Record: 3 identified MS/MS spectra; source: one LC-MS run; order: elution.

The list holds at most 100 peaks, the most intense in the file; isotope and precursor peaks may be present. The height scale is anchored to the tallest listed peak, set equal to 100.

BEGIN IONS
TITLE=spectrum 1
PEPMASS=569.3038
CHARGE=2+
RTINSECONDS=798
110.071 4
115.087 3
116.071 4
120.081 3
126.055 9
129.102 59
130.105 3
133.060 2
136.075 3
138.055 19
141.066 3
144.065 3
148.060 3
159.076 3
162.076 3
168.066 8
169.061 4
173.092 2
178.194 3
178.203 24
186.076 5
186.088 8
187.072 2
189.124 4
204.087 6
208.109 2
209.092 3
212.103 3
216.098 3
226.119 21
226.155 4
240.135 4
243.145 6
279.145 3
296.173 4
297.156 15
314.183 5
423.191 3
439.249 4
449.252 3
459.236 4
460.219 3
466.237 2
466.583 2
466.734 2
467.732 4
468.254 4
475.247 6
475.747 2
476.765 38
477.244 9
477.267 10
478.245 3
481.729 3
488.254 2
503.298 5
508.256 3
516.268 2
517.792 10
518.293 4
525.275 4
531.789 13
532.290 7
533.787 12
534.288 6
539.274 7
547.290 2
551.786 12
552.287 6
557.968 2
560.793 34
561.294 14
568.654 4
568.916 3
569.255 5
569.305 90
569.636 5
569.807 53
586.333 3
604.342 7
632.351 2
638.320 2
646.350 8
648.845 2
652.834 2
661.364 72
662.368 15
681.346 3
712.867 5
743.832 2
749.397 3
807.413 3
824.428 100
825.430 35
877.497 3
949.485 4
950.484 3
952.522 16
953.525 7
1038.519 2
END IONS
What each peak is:
189.124	y2 +LG
503.298	y5 +RSA
604.342	y6 +T
661.364	y7 +G
824.428	y8 +Y
952.522	y9 +K
476.765	y9 2+
533.787	y10 2+ +N
186.088	b2 +AN
314.183	b3 +K
477.244	b4 +Y
949.485	b9
475.247	b9 2+
531.789	b10 2+ +L
243.145	y5-H2O 2+
586.333	y6-H2O
468.254	y9-NH3 2+
525.275	y10-NH3 2+
169.061	b2-NH3
296.173	b3-H2O
297.156	b3-NH3
459.236	b4-H2O
460.219	b4-NH3
466.237	b9-H2O 2+
466.734	b9-NH3 2+
449.252	a4
560.793	p-NH3 2+
569.305	p 2+
141.066	internal GT-H2O
159.076	internal GT
478.245	internal YGTR
136.075	immonium Y
475.747	b9 2+ 13C
477.267	y9 2+ 13C
532.290	b10 2+ 13C
534.288	y10 2+ 13C
561.294	p-NH3 2+ 13C
569.807	p 2+ 13C
662.368	y7 13C
825.430	y8 13C
950.484	b9 13C
953.525	y9 13C
What it could be:
* ANKYGTRSALG: 0.99
PTMs: none | Monoisotopic mass: 1136.5938 Da | Error: -0.7 ppm | Share of listed intensity explained: 66% | Bond coverage: 8 of 10

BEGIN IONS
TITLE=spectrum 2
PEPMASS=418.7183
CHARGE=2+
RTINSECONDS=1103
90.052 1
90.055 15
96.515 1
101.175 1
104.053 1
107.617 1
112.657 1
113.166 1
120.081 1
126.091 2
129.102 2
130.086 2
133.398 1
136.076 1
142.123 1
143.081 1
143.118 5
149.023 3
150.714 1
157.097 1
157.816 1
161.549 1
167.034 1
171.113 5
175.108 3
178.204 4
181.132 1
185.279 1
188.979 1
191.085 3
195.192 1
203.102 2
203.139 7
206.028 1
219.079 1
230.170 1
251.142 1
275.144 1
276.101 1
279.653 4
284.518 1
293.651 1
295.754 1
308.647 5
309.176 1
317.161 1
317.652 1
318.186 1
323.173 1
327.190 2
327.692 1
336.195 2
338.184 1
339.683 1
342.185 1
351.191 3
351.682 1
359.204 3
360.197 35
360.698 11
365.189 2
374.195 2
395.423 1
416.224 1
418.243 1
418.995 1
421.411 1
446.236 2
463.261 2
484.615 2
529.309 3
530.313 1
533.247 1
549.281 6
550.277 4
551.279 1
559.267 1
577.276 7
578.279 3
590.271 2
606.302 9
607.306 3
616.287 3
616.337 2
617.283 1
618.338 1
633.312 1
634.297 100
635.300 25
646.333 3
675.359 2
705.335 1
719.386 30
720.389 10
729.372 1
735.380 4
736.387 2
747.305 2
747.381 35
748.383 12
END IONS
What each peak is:
90.055	y1 +A
203.139	y2 +L
735.380	y7
203.102	b2 +TT
359.204	b3 +R
446.236	b4 +S
577.276	b5 +M
634.297	b6 +G
317.652	b6 2+
747.381	b7 +L
374.195	b7 2+
559.267	b5-H2O
616.287	b6-H2O
308.647	b6-H2O 2+
729.372	b7-H2O
365.189	b7-H2O 2+
175.108	a2
418.243	a4
549.281	a5
606.302	a6
719.386	a7
143.118	internal GL-CO
171.113	internal GL
191.085	internal SM-CO
219.079	internal SM
276.101	internal SMG
104.053	immonium M
578.279	b5 13C
607.306	a6 13C
635.300	b6 13C
720.389	a7 13C
736.387	y7 13C
748.383	b7 13C
What it could be:
* TTRSMGLA: 0.95
PTMs: none | Monoisotopic mass: 835.4222 Da | Error: -0.2 ppm | Share of listed intensity explained: 70% | Bond coverage: 7 of 7

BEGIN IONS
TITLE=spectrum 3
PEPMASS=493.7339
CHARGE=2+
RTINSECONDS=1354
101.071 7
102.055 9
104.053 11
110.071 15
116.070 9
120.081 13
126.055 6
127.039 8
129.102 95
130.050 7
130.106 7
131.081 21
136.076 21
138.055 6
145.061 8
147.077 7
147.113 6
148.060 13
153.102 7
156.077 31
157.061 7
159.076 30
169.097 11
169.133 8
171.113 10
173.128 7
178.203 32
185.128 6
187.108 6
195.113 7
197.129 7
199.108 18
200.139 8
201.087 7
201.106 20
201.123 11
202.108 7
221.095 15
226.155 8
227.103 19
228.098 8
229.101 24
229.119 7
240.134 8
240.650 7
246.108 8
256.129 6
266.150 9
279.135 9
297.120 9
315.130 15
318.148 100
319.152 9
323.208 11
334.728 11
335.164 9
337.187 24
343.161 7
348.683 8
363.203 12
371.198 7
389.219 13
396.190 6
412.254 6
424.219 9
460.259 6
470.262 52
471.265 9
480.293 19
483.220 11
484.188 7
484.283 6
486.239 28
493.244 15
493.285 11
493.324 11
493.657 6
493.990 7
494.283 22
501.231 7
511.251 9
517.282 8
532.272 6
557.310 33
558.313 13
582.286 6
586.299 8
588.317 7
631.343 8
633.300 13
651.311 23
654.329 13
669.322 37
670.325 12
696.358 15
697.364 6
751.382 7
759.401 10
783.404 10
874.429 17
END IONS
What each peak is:
221.095	y2 +MA
318.148	y3 +P
486.239	y5 +PA
654.329	y7 +PA
159.076	b2 +SA
246.108	b3 +S
501.231	b6 +SPA
669.322	b8 +PA
228.098	b3-H2O
315.130	b4-H2O
483.220	b6-H2O
651.311	b8-H2O
131.081	a2
240.134	internal APA
256.129	internal SPA
266.150	internal PAP
337.187	internal PAPA
343.161	internal ASSP
104.053	immonium M
319.152	y3 13C
670.325	b8 13C
What it could be:
* SASSPAPAPMA: 0.99
PTMs: none | Monoisotopic mass: 985.4539 Da | Error: -0.6 ppm | Share of listed intensity explained: 29% | Bond coverage: 6 of 10

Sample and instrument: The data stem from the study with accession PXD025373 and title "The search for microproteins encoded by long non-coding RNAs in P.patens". Sample origin: Physcomitrium patens. Peptidomic mass spectrometry of the moss Physcomitrella patens was used to validate translation of small open reading frames predicted in long non-coding RNAs. The sample: material: gametophore; extract: endogenous peptides. Data were acquired on peptides that had not been treated with a protease. The mass spectrometer used was Q Exactive HF, with HCD as the fragmentation method.